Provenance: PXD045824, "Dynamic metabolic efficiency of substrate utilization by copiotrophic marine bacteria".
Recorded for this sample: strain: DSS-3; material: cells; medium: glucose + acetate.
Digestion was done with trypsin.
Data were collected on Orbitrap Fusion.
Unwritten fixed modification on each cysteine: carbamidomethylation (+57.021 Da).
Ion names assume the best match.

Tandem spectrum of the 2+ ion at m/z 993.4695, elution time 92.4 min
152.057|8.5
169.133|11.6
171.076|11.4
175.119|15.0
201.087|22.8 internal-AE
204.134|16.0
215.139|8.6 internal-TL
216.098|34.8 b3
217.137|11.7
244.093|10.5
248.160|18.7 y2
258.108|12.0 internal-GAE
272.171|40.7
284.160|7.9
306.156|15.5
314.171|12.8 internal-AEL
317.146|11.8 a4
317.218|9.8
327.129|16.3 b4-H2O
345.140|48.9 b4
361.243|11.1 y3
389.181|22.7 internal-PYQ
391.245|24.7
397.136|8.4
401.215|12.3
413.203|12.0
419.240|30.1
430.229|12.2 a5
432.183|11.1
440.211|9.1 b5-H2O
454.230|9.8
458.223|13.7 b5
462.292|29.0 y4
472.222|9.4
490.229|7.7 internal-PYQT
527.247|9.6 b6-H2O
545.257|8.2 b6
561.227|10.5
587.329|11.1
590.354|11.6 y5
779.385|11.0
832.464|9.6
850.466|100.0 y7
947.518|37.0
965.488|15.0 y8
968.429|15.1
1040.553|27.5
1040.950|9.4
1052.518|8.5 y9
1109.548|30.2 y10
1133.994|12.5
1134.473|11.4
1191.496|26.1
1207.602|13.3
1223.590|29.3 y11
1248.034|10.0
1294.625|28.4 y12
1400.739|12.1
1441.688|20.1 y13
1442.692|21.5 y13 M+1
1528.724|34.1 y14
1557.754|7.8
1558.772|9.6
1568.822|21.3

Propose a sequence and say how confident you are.
SGAELSFANGSDPYQTLTK
Confidence in the match: fairly high
Likely interfering peptide: IPAHPAPQLDPGYAELLGK/2 at m/z 994.03, with y2 204.134, y3 317.218, b4 419.240, b6 587.329, y9 947.518, b10 1040.553, y13 1400.739, y15 1568.822